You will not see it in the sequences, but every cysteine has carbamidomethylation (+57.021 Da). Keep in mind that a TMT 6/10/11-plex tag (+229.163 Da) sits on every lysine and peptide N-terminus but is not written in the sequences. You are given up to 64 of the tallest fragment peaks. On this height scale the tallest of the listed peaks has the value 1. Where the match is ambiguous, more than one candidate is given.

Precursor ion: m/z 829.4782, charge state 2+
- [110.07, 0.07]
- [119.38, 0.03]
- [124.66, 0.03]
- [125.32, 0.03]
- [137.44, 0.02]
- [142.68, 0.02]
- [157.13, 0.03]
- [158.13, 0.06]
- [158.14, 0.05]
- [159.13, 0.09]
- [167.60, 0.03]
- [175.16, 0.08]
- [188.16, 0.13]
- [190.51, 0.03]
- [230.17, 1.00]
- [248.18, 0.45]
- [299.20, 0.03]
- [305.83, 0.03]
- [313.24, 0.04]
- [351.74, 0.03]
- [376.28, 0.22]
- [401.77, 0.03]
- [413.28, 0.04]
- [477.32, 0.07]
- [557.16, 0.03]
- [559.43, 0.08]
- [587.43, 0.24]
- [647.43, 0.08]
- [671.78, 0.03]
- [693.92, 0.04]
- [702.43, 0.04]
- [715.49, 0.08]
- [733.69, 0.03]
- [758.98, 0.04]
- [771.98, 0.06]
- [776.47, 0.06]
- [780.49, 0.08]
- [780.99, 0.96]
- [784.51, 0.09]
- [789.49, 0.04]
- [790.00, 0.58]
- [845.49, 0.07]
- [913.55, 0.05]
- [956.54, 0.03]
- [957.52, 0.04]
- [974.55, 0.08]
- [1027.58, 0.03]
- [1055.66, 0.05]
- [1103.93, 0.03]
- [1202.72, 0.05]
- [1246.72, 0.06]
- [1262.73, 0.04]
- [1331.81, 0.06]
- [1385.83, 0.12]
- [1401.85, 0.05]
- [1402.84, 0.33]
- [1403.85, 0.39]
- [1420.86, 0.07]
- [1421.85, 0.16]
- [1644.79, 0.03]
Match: KQS(ph)EGLTK
Posterior probability: 0.99
Calculated mass: 1656.9420 Da
Mass error: -0.1 ppm
Intensity explained: 31%
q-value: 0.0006
Residues whose order the peaks leave open: G5-L6
Ion assignments: whole tag = 230.17, y_1 = 376.28, y_2 = 477.32, a_1 = 559.43, b_1 = 587.43, y_4 = 647.43, b_2 = 715.49, y_5 = 776.47, precursor-H3PO4 2+ = 780.49, b_3-H3PO4 = 784.51, y_6-H3PO4 = 845.49, b_4-H3PO4 = 913.55

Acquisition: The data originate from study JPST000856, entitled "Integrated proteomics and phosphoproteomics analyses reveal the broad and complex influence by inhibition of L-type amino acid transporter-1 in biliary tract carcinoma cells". Organism(s): Homo sapiens. Sample details: strain: KKU-213; material: biliary tract cancer cells; extract: IMAC phosphopeptide enrichment. The peptides come from proteins digested with trypsin. For these measurements the instrument was Q Exactive.